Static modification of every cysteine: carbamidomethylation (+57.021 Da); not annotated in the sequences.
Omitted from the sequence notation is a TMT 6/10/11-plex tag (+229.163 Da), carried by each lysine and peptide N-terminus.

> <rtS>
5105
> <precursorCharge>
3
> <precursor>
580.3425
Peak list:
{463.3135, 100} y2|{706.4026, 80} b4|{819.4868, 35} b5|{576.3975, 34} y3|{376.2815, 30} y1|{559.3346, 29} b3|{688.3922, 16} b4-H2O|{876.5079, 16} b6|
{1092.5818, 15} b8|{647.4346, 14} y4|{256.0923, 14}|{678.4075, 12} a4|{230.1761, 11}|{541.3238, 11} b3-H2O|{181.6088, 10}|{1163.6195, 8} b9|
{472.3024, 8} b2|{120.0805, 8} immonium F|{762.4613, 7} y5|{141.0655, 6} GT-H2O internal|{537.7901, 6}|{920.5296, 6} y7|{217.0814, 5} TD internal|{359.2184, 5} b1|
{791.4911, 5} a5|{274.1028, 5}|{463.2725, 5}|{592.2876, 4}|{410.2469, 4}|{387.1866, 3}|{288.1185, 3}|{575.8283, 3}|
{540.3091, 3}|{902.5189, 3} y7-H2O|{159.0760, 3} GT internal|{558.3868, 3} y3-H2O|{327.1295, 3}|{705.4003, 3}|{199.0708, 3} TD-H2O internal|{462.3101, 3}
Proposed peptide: ELSFIGTDALSK
Conf.: near certain, 99%
Other candidates: none found
Mods: only the fixed ones; Theoretical neutral mass: 1737.9918 Da; Mass error: +7.9 ppm; Explained intensity: 85%; Cleavages seen: 11 of 11; Protein: Nickel-binding periplasmic protein (nikA, P33590); Species: Escherichia coli; Cleavage: one end was not made by the enzyme; Residues whose order the peaks leave open: none

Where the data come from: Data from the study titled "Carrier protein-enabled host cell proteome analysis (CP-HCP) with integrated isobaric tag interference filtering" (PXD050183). Source organism: Escherichia coli. For digestion, trypsin was used. Fragmentation: HCD; instrument: Orbitrap Fusion.